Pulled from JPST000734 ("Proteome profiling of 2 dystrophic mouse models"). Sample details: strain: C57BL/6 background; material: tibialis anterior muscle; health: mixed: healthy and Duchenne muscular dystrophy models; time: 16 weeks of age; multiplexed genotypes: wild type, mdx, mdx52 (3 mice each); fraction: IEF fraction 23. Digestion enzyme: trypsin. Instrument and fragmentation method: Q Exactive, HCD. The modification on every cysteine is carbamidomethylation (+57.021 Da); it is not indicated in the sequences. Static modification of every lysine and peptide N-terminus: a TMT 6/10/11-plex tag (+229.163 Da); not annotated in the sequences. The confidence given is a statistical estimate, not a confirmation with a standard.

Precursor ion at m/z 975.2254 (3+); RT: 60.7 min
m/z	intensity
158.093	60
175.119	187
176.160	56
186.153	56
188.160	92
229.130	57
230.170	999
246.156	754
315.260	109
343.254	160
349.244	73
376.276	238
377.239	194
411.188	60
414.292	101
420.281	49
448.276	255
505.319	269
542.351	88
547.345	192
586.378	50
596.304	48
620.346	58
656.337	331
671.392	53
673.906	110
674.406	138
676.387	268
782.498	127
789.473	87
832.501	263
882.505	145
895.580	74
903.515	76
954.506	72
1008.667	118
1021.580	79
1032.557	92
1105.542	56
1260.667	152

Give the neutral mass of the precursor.
The neutral mass is 2922.654 Da, from (m/z − 1.00728) × 3.

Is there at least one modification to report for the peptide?
No modification to report.

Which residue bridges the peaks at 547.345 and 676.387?
That is a gap of 129.042, so it matches glutamate (E) (residue mass 129.043).

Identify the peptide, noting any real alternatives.
FAVELNELDPVLKDLLPPTDAR
Reliability: firm, 99%

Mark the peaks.
230.17: cleaved tag
246.16: y2
656.34: y6
676.39: b4
832.50: y13++
448.28: b2
377.24: b1
547.35: b3
175.12: y1
1260.67: b9
882.51: y8
782.50: internal PVLKD
1032.56: b7
789.47: b5
1021.58: b14++
903.52: b6
895.58: internal PVLKDL
349.24: a1
411.19: internal PPTD
158.09: y1-NH3
229.13: y2-NH3
586.38: internal LKD
420.28: a2

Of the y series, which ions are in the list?
y1, y2, y6, y8 and y13.

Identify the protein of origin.
Oxysterol-binding protein-related protein 6 (Osbpl6, Q8BXR9), residues 856 to 877.

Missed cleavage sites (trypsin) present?
1 skipped, after K13.

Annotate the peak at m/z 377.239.
The peak at m/z 377.239 is b1: the first residue (F), charge 1+.